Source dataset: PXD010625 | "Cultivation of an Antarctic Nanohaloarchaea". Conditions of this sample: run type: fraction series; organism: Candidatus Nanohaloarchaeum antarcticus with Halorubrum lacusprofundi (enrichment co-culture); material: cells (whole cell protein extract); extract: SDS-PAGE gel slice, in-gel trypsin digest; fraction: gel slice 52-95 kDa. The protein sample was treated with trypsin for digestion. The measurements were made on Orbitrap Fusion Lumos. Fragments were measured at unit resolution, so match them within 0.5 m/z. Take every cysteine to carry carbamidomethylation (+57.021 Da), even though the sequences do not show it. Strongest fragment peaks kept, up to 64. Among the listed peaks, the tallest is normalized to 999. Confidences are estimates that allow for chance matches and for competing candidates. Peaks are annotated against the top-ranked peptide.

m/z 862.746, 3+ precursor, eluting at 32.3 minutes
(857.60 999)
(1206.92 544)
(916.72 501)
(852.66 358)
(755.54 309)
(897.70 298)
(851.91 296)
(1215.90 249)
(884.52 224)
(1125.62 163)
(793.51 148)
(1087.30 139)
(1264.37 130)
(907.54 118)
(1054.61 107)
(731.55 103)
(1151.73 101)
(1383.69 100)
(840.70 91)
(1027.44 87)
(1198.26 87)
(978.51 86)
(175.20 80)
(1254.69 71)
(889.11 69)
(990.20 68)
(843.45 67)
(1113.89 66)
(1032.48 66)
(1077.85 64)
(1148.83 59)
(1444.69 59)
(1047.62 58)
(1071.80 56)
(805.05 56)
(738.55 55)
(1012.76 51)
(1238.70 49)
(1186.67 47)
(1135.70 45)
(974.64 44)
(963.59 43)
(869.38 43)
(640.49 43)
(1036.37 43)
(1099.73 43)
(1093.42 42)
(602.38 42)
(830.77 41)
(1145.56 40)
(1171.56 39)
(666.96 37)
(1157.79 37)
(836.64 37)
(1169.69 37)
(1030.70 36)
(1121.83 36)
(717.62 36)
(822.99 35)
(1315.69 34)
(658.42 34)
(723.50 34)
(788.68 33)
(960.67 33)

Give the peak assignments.
ion	m/z
y1	175.20
b9++	602.38
b5	640.49
b10++	666.96
b11++	731.55
b6-NH3	738.55
b6	755.54
y7	793.51
b13++	840.70
y14++	851.91
b7	884.52
b14++	897.70
y8	907.54
y15++	916.72
y9	978.51
b16++	1027.44
b8	1047.62
y18++	1087.30
y10	1125.62
y19++	1151.73
b9-NH3	1186.67
b20++	1206.92
y20++	1215.90
y11	1254.69
b10-NH3	1315.69
y12	1383.69

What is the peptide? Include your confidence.
- RQELIDEYREEFANPYTAADR (prob. 99%)

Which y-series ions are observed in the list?
y1, y7, y8, y9, y10, y11, y12, y14, y15, y18, y19 and y20.

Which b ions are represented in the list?
b5, b6, b7, b8, b9, b10, b11, b13, b14, b16 and b20.